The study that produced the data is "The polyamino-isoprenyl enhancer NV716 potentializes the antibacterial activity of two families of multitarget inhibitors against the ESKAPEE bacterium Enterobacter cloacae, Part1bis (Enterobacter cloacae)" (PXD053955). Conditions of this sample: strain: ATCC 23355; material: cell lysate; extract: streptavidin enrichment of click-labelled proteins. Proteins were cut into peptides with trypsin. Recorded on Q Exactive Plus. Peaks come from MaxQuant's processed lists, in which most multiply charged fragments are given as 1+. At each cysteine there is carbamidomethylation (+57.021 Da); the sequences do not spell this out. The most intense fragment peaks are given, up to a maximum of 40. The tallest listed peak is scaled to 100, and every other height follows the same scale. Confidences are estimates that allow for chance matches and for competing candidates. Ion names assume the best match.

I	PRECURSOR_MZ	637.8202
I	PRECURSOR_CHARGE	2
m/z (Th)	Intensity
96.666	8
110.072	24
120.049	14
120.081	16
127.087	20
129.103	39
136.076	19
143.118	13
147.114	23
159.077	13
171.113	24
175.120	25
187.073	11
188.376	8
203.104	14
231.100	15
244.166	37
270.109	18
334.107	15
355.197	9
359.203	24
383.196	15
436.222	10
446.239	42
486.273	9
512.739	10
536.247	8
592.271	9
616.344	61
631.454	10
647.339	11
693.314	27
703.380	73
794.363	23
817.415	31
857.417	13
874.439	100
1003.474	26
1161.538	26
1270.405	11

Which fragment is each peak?
175.120 y1 | 359.203 y3 | 446.239 y4 | 616.344 y6 | 703.380 y7 | 817.415 y8 | 874.439 y9 | 1161.538 y12 | 171.113 b2 | 1003.474 b11 | 857.417 y9-NH3 | 383.196 b4-H2O | 143.118 a2 | 244.166 a3 | 159.077 GT internal | 187.073 EG internal | 203.104 TE-CO internal | 231.100 TE internal

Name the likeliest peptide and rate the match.
1. LGTEGNSGISSPR [0.99]

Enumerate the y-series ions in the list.
y1, y3, y4, y6, y7, y8, y9 and y12.

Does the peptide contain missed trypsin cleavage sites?
Zero.